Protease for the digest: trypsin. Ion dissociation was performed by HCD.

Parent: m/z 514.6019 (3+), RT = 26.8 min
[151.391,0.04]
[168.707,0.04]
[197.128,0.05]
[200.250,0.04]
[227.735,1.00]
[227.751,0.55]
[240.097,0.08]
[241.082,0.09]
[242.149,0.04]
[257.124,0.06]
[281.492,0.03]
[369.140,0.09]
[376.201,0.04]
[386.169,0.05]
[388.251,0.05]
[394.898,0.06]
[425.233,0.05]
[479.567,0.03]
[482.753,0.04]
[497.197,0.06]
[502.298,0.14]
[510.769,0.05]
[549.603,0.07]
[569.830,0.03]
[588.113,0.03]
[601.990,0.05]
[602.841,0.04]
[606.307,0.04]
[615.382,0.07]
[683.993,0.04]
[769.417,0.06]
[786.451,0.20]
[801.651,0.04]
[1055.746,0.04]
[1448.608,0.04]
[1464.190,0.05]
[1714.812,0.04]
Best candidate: EEQQLQGNINQLK, probability 90%
Elemental formula: C64H108N20O24
Calculated monoisotopic mass: 1540.7845 Da
Mass error: -0.4 ppm
Share of listed intensity explained: 23%
Bonds covered: 4 of 12
Neutral mass: 1540.784 Da
Stretches of unproven order: E1-Q6, G7-N8, Q11-K13
Peak assignments: b(2)-H2O+ (241.082); b(3)-H2O+ (369.140); int EQQ (386.169); y(3)+ (388.251); b(4)-H2O+ (497.197); y(4)+ (502.298); y(5)+ (615.382); y(7)-NH3+ (769.417); y(7)+ (786.451)